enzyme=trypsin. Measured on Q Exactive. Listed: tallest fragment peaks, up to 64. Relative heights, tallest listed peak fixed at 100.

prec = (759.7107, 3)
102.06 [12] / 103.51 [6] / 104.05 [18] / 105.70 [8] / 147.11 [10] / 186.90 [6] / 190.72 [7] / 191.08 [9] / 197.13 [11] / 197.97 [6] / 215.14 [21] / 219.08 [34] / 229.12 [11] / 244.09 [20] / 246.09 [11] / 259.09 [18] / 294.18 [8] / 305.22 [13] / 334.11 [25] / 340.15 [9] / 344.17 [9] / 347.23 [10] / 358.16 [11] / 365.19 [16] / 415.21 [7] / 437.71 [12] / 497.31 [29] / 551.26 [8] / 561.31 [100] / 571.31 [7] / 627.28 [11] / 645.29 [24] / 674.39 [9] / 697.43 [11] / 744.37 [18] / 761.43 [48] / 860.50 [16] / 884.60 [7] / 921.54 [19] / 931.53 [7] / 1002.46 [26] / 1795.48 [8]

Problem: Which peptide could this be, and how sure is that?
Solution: M[Oxidation]ADPTIVEEVMNAVSIPVM[Oxidation]AK 0.99

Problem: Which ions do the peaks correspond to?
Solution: 147.11 y1, 365.19 y3, 561.31 y5, 674.39 y6, 761.43 y7, 860.50 y8, 931.53 y9, 219.08 b2, 334.11 b3, 645.29 b6, 744.37 b7, 1002.46 b9, 497.31 y5-CH4SO, 697.43 y7-CH4SO, 627.28 b6-H2O, 191.08 a2, 197.13 int PV, 215.14 int TI, 229.12 int VE, 246.09 int MN, 259.09 int EE, 340.15 int VEE-H2O, 344.17 int PVM[Oxidation], 358.16 int VEE, 415.21 int PVM[Oxidation]A, 102.06 imm E, 104.05 imm M

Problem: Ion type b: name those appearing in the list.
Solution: b2, b3, b6, b7 and b9.

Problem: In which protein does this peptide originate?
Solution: Pyridoxal 5'-phosphate synthase subunit PdxS (pdxS, P37527), residues 61 to 81.

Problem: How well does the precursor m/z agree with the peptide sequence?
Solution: 0.0 ppm, based on a calculated m/z of 759.7107.

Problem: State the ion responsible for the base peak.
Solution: m/z 561.31 is assigned as y5, that is, the last 5 residues (PVMAK), charge 1+.